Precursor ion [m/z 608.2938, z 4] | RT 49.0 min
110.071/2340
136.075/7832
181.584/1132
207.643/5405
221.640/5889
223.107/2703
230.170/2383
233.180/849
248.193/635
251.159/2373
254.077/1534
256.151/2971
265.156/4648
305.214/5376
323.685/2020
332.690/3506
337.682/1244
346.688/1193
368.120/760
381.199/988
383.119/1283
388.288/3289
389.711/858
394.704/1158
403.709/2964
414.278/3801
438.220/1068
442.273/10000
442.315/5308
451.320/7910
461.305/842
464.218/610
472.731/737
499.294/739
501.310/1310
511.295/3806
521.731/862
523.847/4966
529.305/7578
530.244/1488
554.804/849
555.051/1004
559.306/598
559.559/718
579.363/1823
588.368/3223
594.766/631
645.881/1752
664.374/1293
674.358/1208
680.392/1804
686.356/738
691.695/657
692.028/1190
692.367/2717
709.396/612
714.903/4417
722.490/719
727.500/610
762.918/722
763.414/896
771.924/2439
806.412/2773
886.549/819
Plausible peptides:
#1 [+304.2071]-HSYNS[+79.9663]S[+79.9663]DEYK[+304.2071]K[+304.2071] | firm, 99%
Modifications: a TMTpro tag on the N-terminus, phosphorylation on S5, phosphorylation on S6, a TMTpro tag on K10 and a TMTpro tag on K11 | Calculated monoisotopic mass: 2429.1487 Da | Mass error: -1.1 ppm | Matched intensity: 65% | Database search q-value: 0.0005 | Protein's organism: Plasmodium falciparum | Measured neutral mass: 2429.146 Da | Stretches of unproven order: none
Assigned peaks: 442.273 (b(1)) | 451.320 (y(1)) | 136.075 (Y immonium) | 529.305 (b(2)) | 221.640 (b(1)++) | 305.214 (cleaved tag) | 442.315 (y(2)++) | 523.847 (y(3)++) | 265.156 (b(2)++) | 511.295 (b(2)-H2O) | 414.278 (a(1)) | 588.368 (y(4)++) | 256.151 (b(2)-H2O++) | 403.709 (b(4)++) | 806.412 (b(4)) | 692.367 (b(3)) | 110.071 (H immonium) | 579.363 (y(4)-H2O++) | 680.392 (y(6)-H3PO4++) | 645.881 (y(5)++) | 501.310 (a(2)) | 664.374 (a(3)) | 337.682 (b(3)-H2O++) | 674.358 (b(3)-H2O) | 346.688 (b(3)++) | 394.704 (b(4)-H2O++) | 438.220 (b(5)-H3PO4++)

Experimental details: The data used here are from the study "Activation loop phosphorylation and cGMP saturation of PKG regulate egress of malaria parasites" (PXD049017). The analysed material came from Plasmodium falciparum 3D7. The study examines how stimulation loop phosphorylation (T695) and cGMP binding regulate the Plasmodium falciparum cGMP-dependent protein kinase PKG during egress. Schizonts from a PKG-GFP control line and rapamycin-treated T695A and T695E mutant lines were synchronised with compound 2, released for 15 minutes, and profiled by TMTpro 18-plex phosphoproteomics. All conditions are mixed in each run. Sample conditions: strain: 3D7; material: schizonts; treatment: compound 2 for 2 h then washout for 15 min; extract: phosphopeptides (SMOAC TiO2 and Fe-NTA), high pH reversed-phase fraction; tmt mix: PKG-GFP control, pkg T695A and pkg T695E lines (rapamycin treated), 3 biological x 2 technical replicates; fraction: 4. The protease here was trypsin. Acquisition details: instrument Orbitrap Eclipse, fragmentation HCD.